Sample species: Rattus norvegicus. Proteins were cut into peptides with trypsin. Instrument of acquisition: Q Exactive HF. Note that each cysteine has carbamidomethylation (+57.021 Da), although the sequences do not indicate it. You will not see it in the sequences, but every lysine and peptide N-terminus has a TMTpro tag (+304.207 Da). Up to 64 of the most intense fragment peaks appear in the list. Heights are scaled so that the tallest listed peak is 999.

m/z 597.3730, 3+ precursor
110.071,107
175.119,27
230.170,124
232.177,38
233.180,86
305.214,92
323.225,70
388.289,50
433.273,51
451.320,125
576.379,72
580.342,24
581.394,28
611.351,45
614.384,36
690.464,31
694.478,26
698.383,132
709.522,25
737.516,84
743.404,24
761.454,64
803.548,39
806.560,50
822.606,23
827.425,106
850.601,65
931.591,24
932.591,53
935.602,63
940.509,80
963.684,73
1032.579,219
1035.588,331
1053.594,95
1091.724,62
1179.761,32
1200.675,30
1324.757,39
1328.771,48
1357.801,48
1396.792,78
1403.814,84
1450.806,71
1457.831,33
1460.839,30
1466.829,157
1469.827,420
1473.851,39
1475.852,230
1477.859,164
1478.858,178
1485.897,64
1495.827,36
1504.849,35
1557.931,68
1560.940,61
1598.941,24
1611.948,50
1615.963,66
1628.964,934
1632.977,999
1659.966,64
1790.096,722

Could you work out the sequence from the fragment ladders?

The neutral mass is 1789.097 Da for the 3+ precursor at m/z 597.3730.

Stepping through the y ions from the C-terminus, beginning from water plus a proton (19.018):
y1 451.320: +432.302 = K(+304.21)
y2 611.351: +160.031 = C(+57.02)
y3 698.383: +87.032 = S
y4 827.425: +129.042 = E
y5 940.509: +113.084 = L/I
y6 1053.594: +113.085 = L/I
What is left from the last y ion to MH+: 736.51 = K(+304.21) with the terminal +304.21

From a start of one proton (1.007), the b ions read from the N-terminal end:
b1 737.516: +736.509 = K(+304.21) with the terminal +304.21
b2 850.601: +113.085 = L/I
b3 963.684: +113.083 = L/I
b5 1179.761: +216.077 = a gap that could be D + T, or E + S
Mass difference, last b ion to MH+ minus H2O: 592.33 = a gap that could be C(+57.02) + K(+304.21)

So the match is KLLESCK, and its mass works out to 1789.095 Da. The steps do not tell L from I, so the letters chosen there are not shown by the ladders.

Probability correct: 0.99
Ion assignments: y1 at 451.320 | y2 at 611.351 | y3 at 698.383 | y4 at 827.425 | y5 at 940.509 | y6 at 1053.594 | b1 at 737.516 | b2 at 850.601 | b3 at 963.684 | b5 at 1179.761 | y6-18 at 1035.588 | a1 at 709.522 | a2 at 822.606 | precursor at 1790.096 | cleaved tag at 305.214